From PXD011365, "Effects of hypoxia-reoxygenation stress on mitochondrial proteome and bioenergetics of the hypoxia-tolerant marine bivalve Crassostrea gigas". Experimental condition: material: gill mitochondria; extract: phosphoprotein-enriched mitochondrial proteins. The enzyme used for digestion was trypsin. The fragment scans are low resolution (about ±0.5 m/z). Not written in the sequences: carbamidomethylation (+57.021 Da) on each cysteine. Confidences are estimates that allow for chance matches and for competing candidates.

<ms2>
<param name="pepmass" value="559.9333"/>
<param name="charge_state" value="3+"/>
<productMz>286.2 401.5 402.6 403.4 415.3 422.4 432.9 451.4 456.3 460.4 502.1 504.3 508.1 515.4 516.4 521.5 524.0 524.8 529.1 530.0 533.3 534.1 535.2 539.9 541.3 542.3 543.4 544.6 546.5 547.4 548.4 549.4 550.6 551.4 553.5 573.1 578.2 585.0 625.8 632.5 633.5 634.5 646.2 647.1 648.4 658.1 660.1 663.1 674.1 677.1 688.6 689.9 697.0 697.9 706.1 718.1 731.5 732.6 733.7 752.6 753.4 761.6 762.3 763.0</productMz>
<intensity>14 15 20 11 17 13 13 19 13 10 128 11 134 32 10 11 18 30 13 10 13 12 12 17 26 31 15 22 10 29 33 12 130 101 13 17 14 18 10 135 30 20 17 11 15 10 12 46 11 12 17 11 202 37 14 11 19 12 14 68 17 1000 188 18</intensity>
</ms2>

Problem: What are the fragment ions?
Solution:
m/z 761.6: y(13)^2
m/z 697.0: y(12)^2
m/z 632.5: y(11)^2
m/z 508.1: y(13)^3
m/z 550.6: y(10)^2
m/z 502.1: y(13)-H2O^3
m/z 515.4: y(9)^2

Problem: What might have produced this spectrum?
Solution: GVEEYAQVFADHANK
Confidence: 0.99

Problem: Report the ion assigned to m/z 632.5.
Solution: The peak at m/z 632.5 is assigned to y(11)^2, which represents the last 11 residues (YAQVFADHANK), charge 2+.